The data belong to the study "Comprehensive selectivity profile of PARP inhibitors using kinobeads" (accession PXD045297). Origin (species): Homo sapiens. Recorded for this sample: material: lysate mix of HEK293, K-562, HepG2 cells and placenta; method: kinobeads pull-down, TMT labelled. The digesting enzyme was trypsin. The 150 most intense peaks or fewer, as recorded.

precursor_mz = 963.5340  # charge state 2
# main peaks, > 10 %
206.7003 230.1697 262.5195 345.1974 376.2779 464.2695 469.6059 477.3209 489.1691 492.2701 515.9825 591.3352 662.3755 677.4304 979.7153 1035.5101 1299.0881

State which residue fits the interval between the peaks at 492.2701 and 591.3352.
The residue mass of valine (V) is 99.0684, which matches the gap of 99.0651.

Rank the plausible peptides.
(tmt)-DFVASGDNTLSITK(tmt) - very high, 99%

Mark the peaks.
y1: 376.2779
y2: 477.3209
y4: 677.4304
b1: 345.1974
b2: 492.2701
b3: 591.3352
b4: 662.3755
b8: 1035.5101
a2: 464.2695
whole tag: 230.1697